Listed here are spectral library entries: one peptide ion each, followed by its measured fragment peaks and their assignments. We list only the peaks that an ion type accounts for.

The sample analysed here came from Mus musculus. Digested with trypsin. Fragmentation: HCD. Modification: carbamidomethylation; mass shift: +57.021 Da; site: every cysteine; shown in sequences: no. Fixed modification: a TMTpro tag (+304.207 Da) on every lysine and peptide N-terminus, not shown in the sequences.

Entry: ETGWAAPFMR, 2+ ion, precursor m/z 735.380
120.081 : 7 = imm(F), 158.092 : 10 = y1-NH3, 159.092 : 14 = imm(W), 175.119 : 69 = y1, 289.133 : 18 = y2-NH3,
305.214 : 12 = cleaved tag, 376.169 : 8 = internal PFM, 406.262 : 9 = a1, 434.257 : 41 = b1, 436.202 : 8 = y3-NH3,
533.254 : 50 = y4-NH3, 535.305 : 13 = b2, 550.281 : 42 = y4, 592.326 : 22 = b3, 604.290 : 8 = y5-NH3,
621.317 : 21 = y5, 692.354 : 20 = y6, 726.375 : 18 = parent-H2O++, 750.411 : 20 = a4, 778.406 : 31 = b4,
849.443 : 67 = b5, 878.434 : 13 = y7, 892.484 : 6 = a6, 920.480 : 100 = b6, 935.455 : 31 = y8,
1036.503 : 98 = y9, 1164.599 : 12 = b8
Certainty: near certain, 99%

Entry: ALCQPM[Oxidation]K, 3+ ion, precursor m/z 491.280
245.096 : 8 = internal PM[Oxidation], 267.682 : 7 = y2-CH4SO++, 289.096 : 8 = internal CQ, 299.681 : 5 = y2++, 305.214 : 40 = cleaved tag,
316.209 : 23 = y3-CH4SO++, 348.208 : 85 = y3++, 348.256 : 7 = a1, 376.251 : 69 = b1, 451.320 : 61 = y1,
461.341 : 6 = a2, 489.336 : 100 = b2, 534.357 : 23 = y2-CH4SO, 598.355 : 28 = y2, 621.372 : 14 = a3,
631.410 : 57 = y3-CH4SO, 649.367 : 56 = b3, 695.409 : 65 = y3, 749.430 : 14 = a4, 777.425 : 43 = b4,
806.440 : 3 = y4-NH3
Certainty: near certain, 98%

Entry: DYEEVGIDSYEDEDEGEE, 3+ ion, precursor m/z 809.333
136.076 : 21 = imm(Y), 143.118 : 12 = internal GI-CO, 148.060 : 20 = y1, 171.113 : 4 = internal GI, 187.071 : 7 = internal EG,
203.066 : 4 = internal DS, 223.108 : 4 = internal SY-CO, 227.066 : 3 = internal ED-H2O, 245.077 : 3 = internal ED, 251.103 : 3 = internal SY,
259.092 : 6 = y2-H2O, 286.140 : 6 = internal EVG, 293.113 : 5 = internal YE, 302.098 : 4 = internal DEG, 316.114 : 4 = y3-H2O,
334.124 : 7 = y3, 356.109 : 4 = internal EDE-H2O, 374.119 : 13 = internal EDE, 385.208 : 3 = internal VGID, 408.140 : 3 = internal YED,
420.241 : 11 = b1, 489.146 : 8 = internal EDED, 495.172 : 4 = internal DSYE, 583.305 : 16 = b2, 684.353 : 3 = a3,
707.237 : 3 = y6, 712.347 : 33 = b3, 813.395 : 8 = a4, 823.379 : 5 = b4-H2O, 841.389 : 100 = b4,
912.464 : 4 = a5, 940.458 : 35 = b5, 979.470 : 3 = b6-H2O, 997.479 : 73 = b6, 1110.564 : 12 = b7,
1225.592 : 7 = b8, 1294.614 : 6 = b9-H2O, 1312.622 : 3 = b9
Certainty: near certain, 99%